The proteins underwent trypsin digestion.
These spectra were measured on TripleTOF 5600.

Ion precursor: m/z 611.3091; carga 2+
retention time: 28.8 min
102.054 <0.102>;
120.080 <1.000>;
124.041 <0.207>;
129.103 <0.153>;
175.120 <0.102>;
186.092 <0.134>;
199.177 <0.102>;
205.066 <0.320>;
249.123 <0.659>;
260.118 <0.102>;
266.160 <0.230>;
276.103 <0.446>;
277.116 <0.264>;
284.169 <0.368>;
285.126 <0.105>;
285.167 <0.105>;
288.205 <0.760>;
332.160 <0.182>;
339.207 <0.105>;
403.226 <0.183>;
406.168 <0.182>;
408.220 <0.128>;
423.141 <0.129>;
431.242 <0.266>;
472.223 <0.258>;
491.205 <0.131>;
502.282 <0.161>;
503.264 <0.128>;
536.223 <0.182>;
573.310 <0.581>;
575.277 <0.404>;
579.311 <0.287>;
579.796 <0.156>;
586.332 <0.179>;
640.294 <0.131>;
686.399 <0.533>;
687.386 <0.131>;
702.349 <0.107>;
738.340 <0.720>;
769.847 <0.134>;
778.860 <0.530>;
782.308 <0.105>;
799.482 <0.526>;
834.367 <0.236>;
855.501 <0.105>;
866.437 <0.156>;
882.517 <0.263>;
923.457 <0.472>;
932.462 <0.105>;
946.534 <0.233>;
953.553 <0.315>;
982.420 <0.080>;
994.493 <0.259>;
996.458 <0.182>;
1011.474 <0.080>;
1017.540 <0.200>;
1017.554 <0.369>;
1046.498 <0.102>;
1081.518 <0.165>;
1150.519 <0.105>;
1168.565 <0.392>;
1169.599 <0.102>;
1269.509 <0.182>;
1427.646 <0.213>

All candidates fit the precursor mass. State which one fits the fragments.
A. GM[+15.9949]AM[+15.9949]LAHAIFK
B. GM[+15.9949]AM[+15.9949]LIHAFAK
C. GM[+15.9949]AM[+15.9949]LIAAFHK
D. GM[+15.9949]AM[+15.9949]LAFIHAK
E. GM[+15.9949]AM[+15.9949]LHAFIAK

Select C (GM[+15.9949]AM[+15.9949]LIAAFHK).

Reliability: near certain, 99%
Peak annotations: 120.080 imm F | 573.310 y5 | 686.399 y6 | 799.482 y7 | 276.103 b3 | 1017.554 y9 | 284.169 y2 | 205.066 b2 | 579.311 p-CH4SO(2+) | 431.242 y3 | 882.517 y8-CH4SO | 472.223 b5-CH4SO | 946.534 y8 | 266.160 y2-H2O | 536.223 b5 | 502.282 y4 | 129.103 y1-H2O | 423.141 b4